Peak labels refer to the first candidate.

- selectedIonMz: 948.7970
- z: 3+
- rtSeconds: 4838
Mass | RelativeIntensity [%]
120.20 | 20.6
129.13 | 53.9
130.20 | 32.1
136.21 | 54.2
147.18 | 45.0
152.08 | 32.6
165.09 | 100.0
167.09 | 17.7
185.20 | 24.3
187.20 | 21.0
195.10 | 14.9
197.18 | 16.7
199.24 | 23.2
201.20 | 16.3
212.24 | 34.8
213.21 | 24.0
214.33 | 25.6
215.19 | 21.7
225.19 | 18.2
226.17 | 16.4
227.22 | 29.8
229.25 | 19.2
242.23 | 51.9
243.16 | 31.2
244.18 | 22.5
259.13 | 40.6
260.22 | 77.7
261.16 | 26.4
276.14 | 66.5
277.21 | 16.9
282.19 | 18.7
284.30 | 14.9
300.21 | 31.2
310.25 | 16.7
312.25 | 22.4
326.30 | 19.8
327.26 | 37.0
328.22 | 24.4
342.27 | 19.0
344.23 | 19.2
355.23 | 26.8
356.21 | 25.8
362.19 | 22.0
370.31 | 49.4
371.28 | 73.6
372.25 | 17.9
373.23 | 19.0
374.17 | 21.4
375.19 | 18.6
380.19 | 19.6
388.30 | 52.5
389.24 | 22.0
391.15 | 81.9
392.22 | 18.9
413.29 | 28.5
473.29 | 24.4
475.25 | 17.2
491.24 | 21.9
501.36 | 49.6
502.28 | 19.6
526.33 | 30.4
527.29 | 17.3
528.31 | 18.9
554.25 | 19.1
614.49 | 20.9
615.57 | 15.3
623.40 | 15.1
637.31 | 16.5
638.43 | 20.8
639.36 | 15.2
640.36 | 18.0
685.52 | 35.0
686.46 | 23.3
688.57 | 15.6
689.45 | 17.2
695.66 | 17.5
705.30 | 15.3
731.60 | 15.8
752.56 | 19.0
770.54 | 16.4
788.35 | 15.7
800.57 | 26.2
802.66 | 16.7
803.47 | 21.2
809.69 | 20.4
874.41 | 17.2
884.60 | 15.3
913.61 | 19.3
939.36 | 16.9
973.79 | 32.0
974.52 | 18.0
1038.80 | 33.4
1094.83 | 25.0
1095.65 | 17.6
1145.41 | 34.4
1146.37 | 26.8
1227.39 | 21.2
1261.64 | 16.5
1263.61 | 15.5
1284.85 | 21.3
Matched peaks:
ion	m/z
y1-H2O	129.13
immonium Y	136.21
y1	147.18
y2-H2O	242.23
b2-NH3	259.13
y2	260.22
b2	276.14
y3-H2O	370.31
y3-NH3	371.28
y3-NH3 isotope	372.25
b3-NH3	374.17
y3	388.30
b3	391.15
b3 isotope	392.22
y4	501.36
y4 isotope	502.28
y13³⁺	526.33
b4	554.25
y5	614.49
b5-H2O	637.31
y6	685.52
y7	800.57
y8	913.61
y16²⁺	939.36
y17²⁺	974.52
y18²⁺	1038.80
Sequences that fit: {"M(+15.99)QDYTLEADEGRDMM(+15.99)LLDALIQLK": "50%", "M(+15.99)QDYTLEADEGRDM(+15.99)MLLDALIQLK": "35%"}
Neutral mass: 2843.369 Da

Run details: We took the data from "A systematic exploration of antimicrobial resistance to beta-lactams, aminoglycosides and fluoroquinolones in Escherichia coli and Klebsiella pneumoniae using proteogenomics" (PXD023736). Taxonomy: Escherichia coli. The sample: material: cell pellet; medium: Mueller-Hinton II broth; time: overnight culture. Cleaved with trypsin. The measurements used Orbitrap Fusion Lumos as the mass spectrometer and HCD for fragmentation. Low-resolution MS/MS; allow 0.5 m/z on fragment masses.